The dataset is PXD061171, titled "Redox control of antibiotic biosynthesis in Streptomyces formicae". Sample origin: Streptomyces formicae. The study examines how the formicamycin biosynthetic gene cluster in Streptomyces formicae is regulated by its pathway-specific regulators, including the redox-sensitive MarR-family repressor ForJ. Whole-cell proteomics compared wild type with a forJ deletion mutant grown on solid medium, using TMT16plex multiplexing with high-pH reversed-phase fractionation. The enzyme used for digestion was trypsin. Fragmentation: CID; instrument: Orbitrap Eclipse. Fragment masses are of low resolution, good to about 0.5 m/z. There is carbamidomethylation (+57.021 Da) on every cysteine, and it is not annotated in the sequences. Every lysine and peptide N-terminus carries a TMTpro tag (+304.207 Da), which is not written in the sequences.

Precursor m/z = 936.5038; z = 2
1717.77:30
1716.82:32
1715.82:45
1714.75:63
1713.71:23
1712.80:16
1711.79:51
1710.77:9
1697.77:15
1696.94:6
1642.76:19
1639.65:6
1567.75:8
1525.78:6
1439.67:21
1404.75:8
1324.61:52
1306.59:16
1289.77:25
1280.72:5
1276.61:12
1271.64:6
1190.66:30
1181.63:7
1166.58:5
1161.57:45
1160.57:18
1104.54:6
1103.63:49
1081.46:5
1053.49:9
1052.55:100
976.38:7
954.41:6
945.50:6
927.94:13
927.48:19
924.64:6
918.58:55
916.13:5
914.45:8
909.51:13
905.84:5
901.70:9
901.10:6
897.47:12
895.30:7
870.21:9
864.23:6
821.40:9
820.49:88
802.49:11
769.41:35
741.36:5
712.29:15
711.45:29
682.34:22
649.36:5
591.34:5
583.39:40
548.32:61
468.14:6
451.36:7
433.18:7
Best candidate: YDVSPADGGGTPK
Confidence in the match: 99%
Mods: only the fixed ones; Calculated mass: 1870.9922 Da; Precursor mass error: +0.5 ppm; Intensity explained: 48%; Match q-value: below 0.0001; Protein match: Pseudouridine synthase (KY5_1668c, A0A291Q5A6); Protein's organism: Streptomyces formicae; Observed mass: 1870.993 Da
Annotation: 451.36 is y1 | 548.32 is y2 | 649.36 is y3 | 820.49 is y6 | 1103.63 is y9 | 1190.66 is y10 | 1289.77 is y11 | 1404.75 is y12 | 583.39 is b2 | 682.34 is b3 | 769.41 is b4 | 1052.55 is b7 | 1166.58 is b9 | 1324.61 is b11 | 802.49 is y6-H2O | 1271.64 is y11-H2O | 1306.59 is b11-H2O | 741.36 is a4 | 909.51 is a6 | 927.48 is prec-H2O 2+ | 821.40 is y6 M+1 | 1053.49 is b7 M+1 | 1104.54 is y9 M+1